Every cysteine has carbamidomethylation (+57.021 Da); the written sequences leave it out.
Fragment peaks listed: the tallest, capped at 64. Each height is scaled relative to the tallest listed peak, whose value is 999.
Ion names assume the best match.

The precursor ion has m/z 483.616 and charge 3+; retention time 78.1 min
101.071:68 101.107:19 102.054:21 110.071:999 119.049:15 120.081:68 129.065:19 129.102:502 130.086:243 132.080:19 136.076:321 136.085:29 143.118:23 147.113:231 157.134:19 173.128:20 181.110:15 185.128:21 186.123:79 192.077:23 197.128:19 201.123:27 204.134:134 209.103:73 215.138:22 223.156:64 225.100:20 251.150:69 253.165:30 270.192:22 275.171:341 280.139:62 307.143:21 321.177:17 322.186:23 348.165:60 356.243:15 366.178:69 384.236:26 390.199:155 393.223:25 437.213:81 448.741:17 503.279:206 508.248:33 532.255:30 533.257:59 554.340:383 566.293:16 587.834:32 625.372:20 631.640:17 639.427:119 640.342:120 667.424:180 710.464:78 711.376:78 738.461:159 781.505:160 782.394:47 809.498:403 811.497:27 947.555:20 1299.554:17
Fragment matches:
  147.11 y1
  204.13 y2
  275.17 y3
  390.20 y4
  503.28 y5
  640.34 y6
  711.38 y7
  270.19 b2
  384.24 b3
  554.34 b5
  667.42 b6
  738.46 b7
  809.50 b8
  587.83 b11^2
  129.10 y1-H2O
  130.09 y1-NH3
  186.12 y2-H2O
  253.17 b2-NH3
  356.24 a3
  639.43 a6
  710.46 a7
  781.51 a8
  101.07 int(AG-CO)
  129.07 int(AG)
  157.13 int(IA-CO)
  181.11 int(AH-CO)
  185.13 int(IA)
  209.10 int(AH)
  223.16 int(HI-CO)
  251.15 int(HI)
  280.14 int(AAH)
  322.19 int(AHI)
  366.18 int(HID)
  393.22 int(IAAH)
  437.21 int(AHID)
  101.11 imm K
  110.07 imm H
Best candidate: IRNIGIAAHIDAGK
Reliability: 0.99
Molecular formula: C63H109N21O18
Calculated monoisotopic mass: 1447.8259 Da
Intensity explained: 84%
Bonds covered: 11 of 13
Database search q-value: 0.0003
Protein: Elongation factor G (fusA, P56002)
Stretches of unproven order: I1-R2, I4-G5

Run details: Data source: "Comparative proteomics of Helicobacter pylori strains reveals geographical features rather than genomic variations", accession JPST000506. Sample conditions: organism: Helicobacter pylori. Cleavage enzyme: trypsin.